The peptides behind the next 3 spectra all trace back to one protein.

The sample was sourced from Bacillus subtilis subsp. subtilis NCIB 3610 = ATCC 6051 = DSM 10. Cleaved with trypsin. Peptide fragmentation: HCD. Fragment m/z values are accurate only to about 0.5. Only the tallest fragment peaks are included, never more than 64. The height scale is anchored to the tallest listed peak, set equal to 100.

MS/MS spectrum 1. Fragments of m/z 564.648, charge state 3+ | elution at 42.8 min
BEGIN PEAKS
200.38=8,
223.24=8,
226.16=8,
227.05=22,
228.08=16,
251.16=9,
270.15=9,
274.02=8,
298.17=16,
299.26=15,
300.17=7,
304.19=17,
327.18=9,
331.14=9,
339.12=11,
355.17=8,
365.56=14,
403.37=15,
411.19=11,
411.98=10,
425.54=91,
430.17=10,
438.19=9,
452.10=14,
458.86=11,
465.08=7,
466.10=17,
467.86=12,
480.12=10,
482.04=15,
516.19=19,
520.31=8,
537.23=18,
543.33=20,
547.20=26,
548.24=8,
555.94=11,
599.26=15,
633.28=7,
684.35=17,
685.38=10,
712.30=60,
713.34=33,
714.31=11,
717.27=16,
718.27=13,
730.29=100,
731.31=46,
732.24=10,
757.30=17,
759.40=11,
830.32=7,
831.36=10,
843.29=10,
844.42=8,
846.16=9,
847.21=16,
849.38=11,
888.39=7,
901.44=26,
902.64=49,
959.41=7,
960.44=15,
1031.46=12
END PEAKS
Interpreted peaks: 304.19 y2 +ER; 633.28 y5 +SLE; 730.29 y6 +P; 843.29 y7 +I; 547.20 y9²⁺ +IH; 270.15 b2 +RI; 599.26 b5 +PMT; 849.38 b7 +IH; 425.54 b7²⁺; 480.12 b4-H2O; 339.12 a3; 712.30 b6 or y12²⁺; 759.40 b13²⁺ or y13-H2O²⁺; 731.31 y6 M+1
Assignment: RIPMTIHIPSLEER - 99%

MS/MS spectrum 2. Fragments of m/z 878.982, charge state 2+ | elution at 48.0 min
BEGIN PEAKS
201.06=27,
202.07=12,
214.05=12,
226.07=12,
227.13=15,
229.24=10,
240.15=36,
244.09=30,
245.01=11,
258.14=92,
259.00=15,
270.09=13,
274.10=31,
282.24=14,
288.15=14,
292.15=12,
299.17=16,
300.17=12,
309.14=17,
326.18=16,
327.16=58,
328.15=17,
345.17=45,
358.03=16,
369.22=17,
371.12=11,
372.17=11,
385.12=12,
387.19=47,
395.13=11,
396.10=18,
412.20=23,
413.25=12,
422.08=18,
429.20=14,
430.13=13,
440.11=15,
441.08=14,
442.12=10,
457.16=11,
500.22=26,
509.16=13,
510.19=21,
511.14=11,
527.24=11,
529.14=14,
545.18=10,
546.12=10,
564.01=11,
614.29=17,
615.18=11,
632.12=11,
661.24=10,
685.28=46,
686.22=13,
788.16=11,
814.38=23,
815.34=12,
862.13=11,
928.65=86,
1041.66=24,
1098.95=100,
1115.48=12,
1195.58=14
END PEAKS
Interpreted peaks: 274.10 y2 +VR; 387.19 y3 +I; 500.22 y4 +I; 614.29 y5 +N; 685.28 y6 +A; 814.38 y7 +E; 928.65 y8 +N; 1041.66 y9 +L; 1098.95 y10 +G; 258.14 b3 +GSI; 345.17 b4 +S; 545.18 b6 +LS; 369.22 y3-H2O; 1195.58 y11-NH3; 240.15 b3-H2O; 327.16 b4-H2O; 440.11 b5-H2O; 527.24 b6-H2O; 686.22 y6 M+1; 815.34 y7 M+1
Assignment: GSISLSNGLNEANIIVR - 99%

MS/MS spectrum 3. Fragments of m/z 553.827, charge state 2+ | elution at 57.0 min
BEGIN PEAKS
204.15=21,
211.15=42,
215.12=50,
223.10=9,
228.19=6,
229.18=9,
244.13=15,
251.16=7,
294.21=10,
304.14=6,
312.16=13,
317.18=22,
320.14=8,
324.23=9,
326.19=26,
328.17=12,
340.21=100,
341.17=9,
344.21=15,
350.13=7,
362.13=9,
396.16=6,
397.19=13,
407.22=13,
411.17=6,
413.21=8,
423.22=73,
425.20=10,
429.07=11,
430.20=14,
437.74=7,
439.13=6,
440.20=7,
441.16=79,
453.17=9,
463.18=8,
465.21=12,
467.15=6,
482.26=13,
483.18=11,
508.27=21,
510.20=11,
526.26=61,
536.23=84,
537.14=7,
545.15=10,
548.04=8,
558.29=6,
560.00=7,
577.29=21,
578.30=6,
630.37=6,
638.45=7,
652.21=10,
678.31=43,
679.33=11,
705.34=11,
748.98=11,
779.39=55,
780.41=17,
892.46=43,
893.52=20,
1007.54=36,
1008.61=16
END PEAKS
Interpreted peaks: 204.15 y2 +GK; 317.18 y3 +L; 430.20 y4 +L; 577.29 y5 +F; 678.31 y6 +T; 340.21 y6²⁺; 779.39 y7 +T; 892.46 y8 +L; 1007.54 y9 +D; 215.12 b2 +VD; 328.17 b3 +L; 429.07 b4 +T; 413.21 y4-NH3; 437.74 y8-H2O²⁺; 411.17 b4-H2O; 578.30 y5 M+1; 679.33 y6 M+1; 780.41 y7 M+1; 893.52 y8 M+1; 1008.61 y9 M+1
Assignment: VDLTTFLLGK - 99%

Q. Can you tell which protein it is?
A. Transcriptional regulatory protein LevR (levR, P23914).

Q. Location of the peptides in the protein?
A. RIPMTIHIPSLEER (280-293), VDLTTFLLGK (299-308), GSISLSNGLNEANIIVR (801-817).

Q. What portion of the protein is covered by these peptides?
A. They cover 41 of 935 residues (4%).